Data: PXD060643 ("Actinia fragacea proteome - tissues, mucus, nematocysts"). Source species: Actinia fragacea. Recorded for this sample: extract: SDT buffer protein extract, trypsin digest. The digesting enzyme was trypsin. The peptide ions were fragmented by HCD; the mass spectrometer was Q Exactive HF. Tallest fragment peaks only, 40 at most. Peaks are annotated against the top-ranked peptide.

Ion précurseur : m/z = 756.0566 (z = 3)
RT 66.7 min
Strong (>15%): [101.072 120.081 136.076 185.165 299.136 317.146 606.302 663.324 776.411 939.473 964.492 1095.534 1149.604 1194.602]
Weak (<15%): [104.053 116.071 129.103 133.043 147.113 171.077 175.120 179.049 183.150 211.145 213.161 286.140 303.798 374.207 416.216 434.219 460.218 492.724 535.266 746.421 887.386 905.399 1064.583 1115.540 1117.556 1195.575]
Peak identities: y1 +R at 175.120 | y4 +AGM at 434.219 | y5 +T at 535.266 | y6 +A at 606.302 | y7 +G at 663.324 | y8 +L at 776.411 | y9 +Y at 939.473 | y11 +PI at 1149.604 | b2 +LV at 213.161 | b10 at 1117.556 | a2 at 185.165 | internal PI-CO at 183.150 | internal PI at 211.145 | internal PIY at 374.207 | internal PSFQ at 460.218 | immonium Q at 101.072 | immonium M at 104.053 | immonium F at 120.081 | immonium Y at 136.076
Peptide call: LVPSFQQSETPIYLGATAGMR
Posterior probability: 90%
Precursor mass error: +0.7 ppm
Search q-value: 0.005
Protein: Ectonucleoside triphosphate diphosphohydrolase 2-like (LOC116307007, A0A6P8J723)
Location: 31-51
Observed mass: 2265.148 Da
Order taken from the database: L1-V2, P3-T10, P11-I12, A18-M20